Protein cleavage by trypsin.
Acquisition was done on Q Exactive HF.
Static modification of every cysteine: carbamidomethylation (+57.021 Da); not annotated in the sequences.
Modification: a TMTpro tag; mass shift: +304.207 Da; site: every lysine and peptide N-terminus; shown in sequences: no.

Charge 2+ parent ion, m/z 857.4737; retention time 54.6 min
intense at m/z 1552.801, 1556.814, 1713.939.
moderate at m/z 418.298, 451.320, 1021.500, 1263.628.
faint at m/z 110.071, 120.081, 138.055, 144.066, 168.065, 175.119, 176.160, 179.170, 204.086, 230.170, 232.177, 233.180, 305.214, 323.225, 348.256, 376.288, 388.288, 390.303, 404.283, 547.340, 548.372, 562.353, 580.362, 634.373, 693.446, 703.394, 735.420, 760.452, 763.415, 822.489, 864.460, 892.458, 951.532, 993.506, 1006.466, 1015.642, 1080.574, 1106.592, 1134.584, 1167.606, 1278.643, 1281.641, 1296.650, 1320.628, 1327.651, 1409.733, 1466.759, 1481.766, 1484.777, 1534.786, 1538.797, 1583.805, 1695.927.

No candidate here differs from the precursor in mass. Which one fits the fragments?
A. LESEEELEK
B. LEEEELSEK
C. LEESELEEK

Best fit: A

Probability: 99%
Explained peaks: 305.214 is whole tag | 390.303 is a1 | 418.298 is b1 | 451.320 is y1 | 547.340 is b2 | 562.353 is y2-H2O | 580.362 is y2 | 634.373 is b3 | 693.446 is y3 | 735.420 is a4 | 763.415 is b4 | 822.489 is y4 | 864.460 is a5 | 892.458 is b5 | 951.532 is y5 | 993.506 is a6 | 1021.500 is b6 | 1080.574 is y6 | 1106.592 is a7 | 1134.584 is b7 | 1167.606 is y7 | 1263.628 is b8 | 1278.643 is y8-H2O | 1296.650 is y8 | 1713.939 is precursor